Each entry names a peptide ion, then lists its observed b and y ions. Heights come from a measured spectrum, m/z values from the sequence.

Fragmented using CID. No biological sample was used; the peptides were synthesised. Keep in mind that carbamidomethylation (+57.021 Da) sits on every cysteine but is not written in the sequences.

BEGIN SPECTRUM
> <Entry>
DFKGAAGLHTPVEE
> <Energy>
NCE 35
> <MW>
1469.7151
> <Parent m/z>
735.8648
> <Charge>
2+
          MZ    Intensity        label
--------------------------------------
     263.103            2           b2
     277.103            6           y2
     376.171            2           y3
     391.198            3           b3
     448.219            6           b4
     449.233            1        b9^2+
     473.224           57           y4
     476.740            2        y9^2+
     499.756            5       b10^2+
     519.256           16           b5
     540.770            5       y11^2+
     548.283            2       b11^2+
     574.272           32           y5
     590.293           23           b6
     597.817           31       b12^2+
     604.817           56       y12^2+
     647.315            5           b7
     662.338          100       b13^2+
     678.351           77       y13^2+
     711.331           28           y6
     760.399           17           b8
     824.415            6           y7
     881.436           29           y8
     897.458           39           b9
     952.473           28           y9
     998.505           90          b10
    1023.511           10          y10
    1080.532           66          y11
    1095.558            2          b11
    1194.627           19          b12
    1208.627            4          y12
    1323.669            2          b13
END SPECTRUM

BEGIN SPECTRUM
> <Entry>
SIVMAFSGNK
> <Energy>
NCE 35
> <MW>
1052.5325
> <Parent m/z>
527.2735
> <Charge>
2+
          MZ    Intensity        label
--------------------------------------
     201.123           31           b2
     261.156            2           y2
     300.192           26           b3
     318.177            9           y3
     405.209           19           y4
     427.215           37        y8^2+
     431.232           15           b4
     483.758            4        y9^2+
     502.269           37           b5
     552.278           31           y5
     623.315           39           y6
     649.338           26           b6
     736.370            7           b7
     754.355           56           y7
     793.391            2           b8
     853.424          100           y8
     907.434            6           b9
END SPECTRUM

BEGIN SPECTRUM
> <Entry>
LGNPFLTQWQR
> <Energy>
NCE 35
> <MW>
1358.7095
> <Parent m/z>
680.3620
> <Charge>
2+
          MZ    Intensity        label
--------------------------------------
     285.156           11           b3
     303.178            8           y2
     359.685            2        y5^2+
     382.208            1           b4
     489.257           33           y3
     529.277           15           b5
     538.288          100        y8^2+
     595.309           37        y9^2+
     617.315           30           y4
     623.820            5       y10^2+
     642.361           30           b6
     718.363           85           y5
     743.409            7           b7
     831.447           32           y6
     871.467           12           b8
     978.516           13           y7
    1057.547            8           b9
    1075.568           72           y8
    1185.605            9          b10
    1246.633            2          y10
END SPECTRUM

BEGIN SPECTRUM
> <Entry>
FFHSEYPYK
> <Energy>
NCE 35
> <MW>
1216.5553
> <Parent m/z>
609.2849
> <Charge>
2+
          MZ    Intensity        label
--------------------------------------
     295.144            2           b2
     310.176            1           y2
     407.229            8           y3
     432.203           15           b3
     462.217          100        y7^2+
     519.235            3           b4
     535.751            9        y8^2+
     570.292           10           y4
     648.278            5           b5
     699.335            5           y5
     786.367           31           y6
     811.341            8           b6
     923.426           19           y7
    1071.457            5           b8
END SPECTRUM

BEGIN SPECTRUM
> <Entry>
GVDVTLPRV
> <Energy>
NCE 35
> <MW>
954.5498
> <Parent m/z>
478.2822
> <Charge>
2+
          MZ    Intensity        label
--------------------------------------
     157.097            4           b2
     272.124           15           b3
     274.187            1           y2
     342.724           21        y6^2+
     371.193           71           b4
     400.237           12        y7^2+
     419.743           12        b8^2+
     449.771           11        y8^2+
     472.240            4           b5
     484.324           25           y4
     585.372          100           y5
     684.440            9           y6
     799.467           19           y7
     838.478            3           b8
END SPECTRUM

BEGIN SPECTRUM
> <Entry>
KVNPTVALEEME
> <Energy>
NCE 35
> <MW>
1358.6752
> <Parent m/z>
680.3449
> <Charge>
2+
          MZ    Intensity        label
--------------------------------------
     279.101           14           y2
     342.214            8           b3
     408.144            9           y3
     412.255            2        b8^2+
     476.777            4        b9^2+
     537.186           16           y4
     540.314            6           b5
     541.298           27       b10^2+
     606.818           37       b11^2+
     639.382          100           b6
     650.270           17           y5
     710.420           20           b7
     721.307           72           y6
     820.376            6           y7
     823.504           35           b8
     921.423            1           y8
     952.546           28           b9
    1018.476           17           y9
    1081.589           37          b10
    1132.519            3          y10
    1212.629           11          b11
END SPECTRUM

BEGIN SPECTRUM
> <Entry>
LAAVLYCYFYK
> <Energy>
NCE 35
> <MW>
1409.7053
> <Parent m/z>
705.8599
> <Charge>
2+
          MZ    Intensity        label
--------------------------------------
     256.166            9           b3
     310.176           11           y2
     355.234           20           b4
     457.245            9           y3
     468.318           24           b5
     528.747            3        y7^2+
     578.281            1        y8^2+
     613.799           11        y9^2+
     620.308           10           y4
     631.381           14           b6
     649.318            1       y10^2+
     780.339           27           y5
     791.412            6           b7
     943.402          100           y6
     954.475            7           b8
    1056.486           73           y7
    1101.544           13           b9
    1155.554           16           y8
    1226.591           14           y9
    1264.607            8          b10
    1297.629            1          y10
END SPECTRUM